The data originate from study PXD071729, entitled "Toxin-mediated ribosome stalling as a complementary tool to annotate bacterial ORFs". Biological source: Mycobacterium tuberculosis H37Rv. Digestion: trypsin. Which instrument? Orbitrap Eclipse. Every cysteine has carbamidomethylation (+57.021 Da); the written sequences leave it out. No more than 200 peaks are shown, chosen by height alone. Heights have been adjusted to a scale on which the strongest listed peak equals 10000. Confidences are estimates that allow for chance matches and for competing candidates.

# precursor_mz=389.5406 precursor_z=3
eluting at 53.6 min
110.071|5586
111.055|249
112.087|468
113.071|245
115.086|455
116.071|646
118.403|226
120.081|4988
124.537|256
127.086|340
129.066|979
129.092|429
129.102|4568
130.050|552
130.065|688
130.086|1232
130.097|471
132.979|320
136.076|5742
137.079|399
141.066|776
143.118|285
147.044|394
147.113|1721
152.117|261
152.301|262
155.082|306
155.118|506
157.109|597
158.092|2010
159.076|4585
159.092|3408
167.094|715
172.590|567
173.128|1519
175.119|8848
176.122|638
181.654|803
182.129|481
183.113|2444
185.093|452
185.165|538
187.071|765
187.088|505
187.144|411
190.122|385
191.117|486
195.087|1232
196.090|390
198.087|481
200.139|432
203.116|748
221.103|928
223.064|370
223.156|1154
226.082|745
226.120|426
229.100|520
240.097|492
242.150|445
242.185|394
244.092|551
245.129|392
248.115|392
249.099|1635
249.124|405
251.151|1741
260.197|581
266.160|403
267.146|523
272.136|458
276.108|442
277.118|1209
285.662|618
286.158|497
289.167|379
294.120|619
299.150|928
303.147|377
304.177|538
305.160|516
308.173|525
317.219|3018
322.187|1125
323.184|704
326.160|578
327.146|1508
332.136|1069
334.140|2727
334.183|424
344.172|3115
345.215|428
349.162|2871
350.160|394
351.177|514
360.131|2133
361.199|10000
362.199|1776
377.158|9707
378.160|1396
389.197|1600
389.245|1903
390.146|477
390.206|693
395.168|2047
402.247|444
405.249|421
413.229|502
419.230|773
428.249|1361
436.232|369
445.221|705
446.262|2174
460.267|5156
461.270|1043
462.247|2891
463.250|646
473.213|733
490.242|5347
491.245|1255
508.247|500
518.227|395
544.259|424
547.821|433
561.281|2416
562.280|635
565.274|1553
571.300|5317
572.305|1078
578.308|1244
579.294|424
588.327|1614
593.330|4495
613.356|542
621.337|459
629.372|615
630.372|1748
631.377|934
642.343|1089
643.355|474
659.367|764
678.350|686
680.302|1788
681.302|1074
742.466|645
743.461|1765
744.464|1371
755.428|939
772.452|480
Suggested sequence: EQHLAQVWR
Match probability: 99%
Theoretical neutral mass: 1165.5992 Da; Precursor error: +0.6 ppm; Backbone bonds with an ion: 6 of 8; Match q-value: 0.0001; Order not fixed by the main ion series: E1-H3
Identified fragments: 110.07 (Imm-H) | 112.09 (Imm-R-NH3) | 157.11 (y1-H2O) | 158.09 (y1-NH3) | 159.09 (Imm-W) | 172.59 (y2-NH3^2+) | 175.12 (y1) | 176.12 (y1 isotope) | 198.09 (b3^2+) | 223.16 (internal HL-CO) | 240.10 (b2-H2O) | 251.15 (internal HL) | 286.16 (y4-NH3^2+) | 322.19 (internal HLA) | 344.17 (y2-NH3) | 361.20 (y2) | 362.20 (y2 isotope) | 377.16 (b3-H2O) | 378.16 (b3-H2O isotope) | 395.17 (b3) | 460.27 (y3) | 461.27 (y3 isotope) | 490.24 (b4-H2O) | 491.25 (b4-H2O isotope) | 508.25 (b4) | 561.28 (b5-H2O) | 562.28 (b5-H2O isotope) | 571.30 (y4-NH3) | 572.31 (y4-NH3 isotope) | 579.29 (b5) | 588.33 (y4) | 642.34 (y5-NH3) | 659.37 (y5) | 755.43 (y6-NH3) | 772.45 (y6)
Probable second peptide in the scan: DAFEGLK/2 at m/z 390.20, with 147.11 (y1) | 187.07 (b2) | 260.20 (y2) | 317.22 (y3) | 334.14 (b3) | 446.26 (y4) | 593.33 (y5)